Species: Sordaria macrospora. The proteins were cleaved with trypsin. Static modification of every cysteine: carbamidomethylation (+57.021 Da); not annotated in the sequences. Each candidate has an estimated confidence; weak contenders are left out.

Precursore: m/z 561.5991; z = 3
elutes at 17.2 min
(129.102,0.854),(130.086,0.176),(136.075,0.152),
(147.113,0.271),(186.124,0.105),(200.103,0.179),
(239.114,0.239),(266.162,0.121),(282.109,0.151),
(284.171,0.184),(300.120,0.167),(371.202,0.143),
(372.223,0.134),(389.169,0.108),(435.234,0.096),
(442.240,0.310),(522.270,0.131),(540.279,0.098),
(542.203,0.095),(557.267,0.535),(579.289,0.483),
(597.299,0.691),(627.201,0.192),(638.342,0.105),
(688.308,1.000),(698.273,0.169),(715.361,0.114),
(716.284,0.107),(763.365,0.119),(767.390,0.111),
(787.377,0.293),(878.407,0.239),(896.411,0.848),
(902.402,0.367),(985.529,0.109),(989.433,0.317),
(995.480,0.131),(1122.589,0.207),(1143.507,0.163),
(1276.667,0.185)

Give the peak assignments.
129.10 -> y1-H2O; 130.09 -> y1-NH3; 147.11 -> y1; 239.11 -> b2; 266.16 -> y2-H2O; 282.11 -> PSD-H2O internal; 284.17 -> y2; 300.12 -> PSD internal; 371.20 -> y3; 435.23 -> b4-H2O; 442.24 -> y4; 522.27 -> b5-H2O; 540.28 -> b5; 557.27 -> y5; 579.29 -> b6-H2O; 597.30 -> b6; 688.31 -> y6; 787.38 -> y7; 878.41 -> b9-H2O; 896.41 -> b9; 902.40 -> y8; 989.43 -> y9; 995.48 -> b10; 1143.51 -> y11

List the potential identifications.
HTLTSGPSDVMDASHK - firm

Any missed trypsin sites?
Zero.